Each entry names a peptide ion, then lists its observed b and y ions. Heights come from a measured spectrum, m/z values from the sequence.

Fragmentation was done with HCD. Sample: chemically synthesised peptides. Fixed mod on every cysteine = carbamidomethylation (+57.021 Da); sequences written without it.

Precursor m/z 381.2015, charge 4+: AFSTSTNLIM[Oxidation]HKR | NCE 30
175.119 999 y1
219.113 530 b2
294.158 304 y4²⁺
303.214 272 y2
350.700 840 y5²⁺
407.242 403 y6²⁺
440.273 500 y3
464.263 380 y7²⁺
514.787 109 y8²⁺
558.303 299 y9²⁺
587.308 693 y4
700.392 491 y5
813.476 105 y6

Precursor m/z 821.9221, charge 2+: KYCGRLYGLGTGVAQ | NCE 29
147.076 999 y1
218.114 485 y2
292.166 99 b2
374.203 70 y4
556.289 89 b9²⁺
584.800 97 b10²⁺
635.324 293 b11²⁺
663.835 605 b12²⁺
665.319 83 b5
713.369 772 b13²⁺
748.888 737 b14²⁺
941.466 181 b7
1111.572 167 b9
1326.662 102 b12
1351.679 122 y13
1425.731 85 b13
1496.768 75 b14

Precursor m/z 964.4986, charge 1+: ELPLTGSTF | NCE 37
166.086 296 y1
243.134 999 b2
267.134 770 y2
340.187 457 b3
354.166 86 y3
453.271 50 b4
512.235 161 y5
554.318 17 b5
611.340 9 b6
625.319 42 y6
722.372 200 y7

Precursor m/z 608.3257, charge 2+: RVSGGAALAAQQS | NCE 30
106.050 31 y1
234.108 539 y2
256.177 22 b2
300.167 51 b7²⁺
343.209 24 b3
356.709 459 b8²⁺
362.167 125 y3
392.227 928 b9²⁺
400.230 7 b4
427.746 315 b10²⁺
433.204 71 y4
457.252 16 b5
491.775 36 b11²⁺
504.241 44 y5
528.289 97 b6
555.804 181 b12²⁺
599.326 493 b7
617.325 25 y6
688.362 8 y7
712.410 783 b8
783.447 999 b9
854.484 839 b10
982.543 764 b11

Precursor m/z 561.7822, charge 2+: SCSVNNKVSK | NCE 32
147.113 376 y1
234.145 342 y2
248.070 566 b2
333.213 104 y3
335.102 160 b3
438.251 120 y8²⁺
461.308 60 y4
518.266 255 y9²⁺
548.213 39 b5
575.351 95 y5
689.394 415 y6
788.462 225 y7
790.351 51 b7
875.495 999 y8
889.420 105 b8
976.452 89 b9

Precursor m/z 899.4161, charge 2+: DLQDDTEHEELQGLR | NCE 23
175.119 264 y1
345.224 617 y3
357.177 167 b3
586.367 211 y5
663.818 264 y11²⁺
715.410 233 y6
721.331 518 y12²⁺
785.361 999 y13²⁺
841.903 864 y14²⁺
844.452 192 y7
981.511 711 y8
1110.554 266 y9
1441.655 241 y12

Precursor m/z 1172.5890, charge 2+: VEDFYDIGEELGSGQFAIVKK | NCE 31
147.113 83 y1
229.118 293 b2
275.208 320 y2
344.145 806 b3
374.276 330 y3
487.360 195 y4
491.214 313 b4
558.397 198 y5
654.277 220 b5
703.388 24 y13²⁺
705.466 145 y6
769.304 452 b6
788.441 101 y15²⁺
833.524 39 y7
845.954 48 y16²⁺
882.388 113 b7
890.546 196 y8
927.486 60 y17²⁺
939.409 58 b8
977.578 144 y9
1001.020 62 y18²⁺
1034.599 650 y10
1058.533 55 y19²⁺
1068.452 41 b9
1123.055 23 y20²⁺
1147.683 359 y11
1197.495 39 b10
1276.726 260 y12
1405.769 166 y13
1462.790 999 y14
1575.874 220 y15
1690.901 270 y16
1853.964 58 y17

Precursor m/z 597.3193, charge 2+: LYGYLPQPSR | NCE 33
175.119 31 y1
262.151 4 y2
277.155 185 b2
292.661 60 y5²⁺
334.176 262 b3
349.203 13 y6²⁺
359.204 114 y3
487.262 24 y4
497.239 60 b4
540.777 2 y9²⁺
584.315 999 y5
610.324 9 b5
697.399 240 y6
707.376 1 b6
835.435 2 b7
860.462 86 y7
917.484 709 y8
1080.547 90 y9

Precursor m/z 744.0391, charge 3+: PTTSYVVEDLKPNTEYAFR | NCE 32
175.119 76 y1
199.108 249 b2
300.155 58 b3
499.241 129 y8²⁺
550.251 63 b5
556.288 111 y4
563.288 83 y9²⁺
619.830 56 y10²⁺
649.319 69 b6
677.344 68 y11²⁺
741.865 90 y12²⁺
786.378 96 y6
791.399 198 y13²⁺
840.933 135 y14²⁺
900.421 116 y7
922.465 118 y15²⁺
965.981 135 y16²⁺
992.457 62 b9
997.474 999 y8
1016.505 187 y17²⁺
1125.569 89 y9
1238.653 65 y10
1482.722 57 y12

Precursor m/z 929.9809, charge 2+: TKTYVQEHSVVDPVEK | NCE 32
147.113 217 y1
230.150 150 b2
276.155 356 y2
331.198 60 b3
375.224 62 y3
472.277 999 y4
494.248 72 b8²⁺
494.261 72 b4
587.299 181 b10²⁺
587.304 181 y5
593.329 68 b5
686.372 71 y6
694.346 162 b12²⁺
721.388 60 b6
764.886 59 y13²⁺
785.440 45 y7
792.407 45 b14²⁺
815.410 95 y14²⁺
872.472 104 y8
987.489 94 b8
1009.531 94 y9
1074.521 73 b9
1138.574 112 y10
1173.590 70 b10
1266.632 135 y11
1272.658 120 b11
1365.701 86 y12
1387.685 469 b12
1583.806 40 b14
1629.812 40 y14

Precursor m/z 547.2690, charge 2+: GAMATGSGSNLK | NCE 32
129.066 63 b2
147.113 62 y1
260.106 486 b3
260.197 49 y2
331.143 128 b4
374.240 66 y3
382.201 32 y8²⁺
432.191 47 b5
461.272 34 y4
483.240 11 y10²⁺
489.213 9 b6
518.293 148 y5
605.325 203 y6
662.347 827 y7
763.394 999 y8
834.432 605 y9
965.472 81 y10

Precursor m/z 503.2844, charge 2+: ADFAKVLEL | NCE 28
132.102 999 y1
187.071 671 b2
261.145 173 y2
334.140 299 b3
374.229 80 y3
405.177 182 b4
410.252 318 y7²⁺
437.737 26 b8²⁺
467.766 16 y8²⁺
473.297 33 y4
533.272 99 b5
601.392 575 y5
632.340 399 b6
672.429 975 y6
745.424 542 b7
819.497 902 y7
874.467 527 b8
934.524 195 y8

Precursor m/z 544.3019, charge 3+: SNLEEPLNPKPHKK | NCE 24
147.113 19 y1
202.082 711 b2
275.208 10 y2
315.166 224 b3
367.737 16 y6²⁺
424.759 17 y7²⁺
444.209 82 b4
509.319 22 y4
529.827 544 y9²⁺
573.251 30 b5
594.348 835 y10²⁺
658.870 999 y11²⁺
715.412 994 y12²⁺
734.467 21 y6
772.433 16 y13²⁺

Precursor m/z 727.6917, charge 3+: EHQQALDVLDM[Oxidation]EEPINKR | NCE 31
175.119 241 y1
267.109 520 b2
303.214 93 y2
314.200 176 y5²⁺
395.167 188 b3
417.257 142 y3
516.761 145 y8²⁺
523.226 124 b4
530.341 96 y4
574.274 164 y9²⁺
594.263 126 b5
627.394 999 y5
630.816 126 y10²⁺
680.350 119 y11²⁺
707.347 79 b6
737.864 142 y12²⁺
756.436 362 y6
794.406 135 y13²⁺
822.374 365 b7
829.925 182 y14²⁺
885.479 318 y7
893.954 73 y15²⁺
921.442 271 b8
957.983 91 y16²⁺
1032.514 130 y8
1034.526 82 b9
1147.541 239 y9
1149.553 102 b10